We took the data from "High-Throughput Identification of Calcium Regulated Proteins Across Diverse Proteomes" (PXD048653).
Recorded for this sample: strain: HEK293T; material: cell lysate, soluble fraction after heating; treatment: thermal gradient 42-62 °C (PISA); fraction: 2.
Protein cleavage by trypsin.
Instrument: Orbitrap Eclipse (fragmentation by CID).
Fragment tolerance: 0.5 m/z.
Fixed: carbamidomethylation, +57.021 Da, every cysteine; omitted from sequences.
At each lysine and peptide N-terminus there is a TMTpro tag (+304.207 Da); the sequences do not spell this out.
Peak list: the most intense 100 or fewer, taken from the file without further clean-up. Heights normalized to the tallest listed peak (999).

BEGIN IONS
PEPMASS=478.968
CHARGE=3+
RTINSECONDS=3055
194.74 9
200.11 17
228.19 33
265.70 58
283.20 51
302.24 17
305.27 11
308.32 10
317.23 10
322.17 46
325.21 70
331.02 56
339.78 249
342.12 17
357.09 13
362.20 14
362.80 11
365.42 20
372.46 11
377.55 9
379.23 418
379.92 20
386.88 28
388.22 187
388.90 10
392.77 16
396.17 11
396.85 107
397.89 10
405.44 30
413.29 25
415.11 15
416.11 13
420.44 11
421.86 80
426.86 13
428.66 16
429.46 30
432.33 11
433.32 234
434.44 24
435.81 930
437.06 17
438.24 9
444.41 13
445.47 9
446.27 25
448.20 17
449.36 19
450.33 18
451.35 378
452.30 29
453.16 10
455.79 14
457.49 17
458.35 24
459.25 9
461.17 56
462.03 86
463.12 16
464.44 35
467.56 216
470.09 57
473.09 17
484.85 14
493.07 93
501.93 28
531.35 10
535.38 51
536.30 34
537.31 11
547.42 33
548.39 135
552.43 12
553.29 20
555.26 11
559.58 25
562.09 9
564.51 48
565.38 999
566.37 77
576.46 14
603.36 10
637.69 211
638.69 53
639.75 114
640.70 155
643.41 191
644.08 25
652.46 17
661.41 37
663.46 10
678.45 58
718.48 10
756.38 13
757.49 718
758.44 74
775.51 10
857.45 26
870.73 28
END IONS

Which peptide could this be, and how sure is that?
GAPLNINK
Confidence: very strong
Alternative assignments: nothing close

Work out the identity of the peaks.
283.20 y2++, 339.78 y3++, 379.23 b5++, 388.22 y4-NH3++ or y4-H2O++, 396.85 y4++, 433.32 b2+, 434.44 b2+ 13C, 435.81 b6++, 451.35 y1+, 452.30 y1+ 13C, 493.07 b7++, 501.93 y6++, 547.42 y2-H2O+, 548.39 y2-NH3+, 565.38 y2+, 566.37 y2+ 13C, 643.41 b4+, 661.41 y3-NH3+, 678.45 y3+, 757.49 b5+, 758.44 b5+ 13C

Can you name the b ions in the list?
b2, b4, b5, b6 and b7.

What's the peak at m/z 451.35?
Identity of m/z 451.35: y1+ - the last residue (K), charge 1+.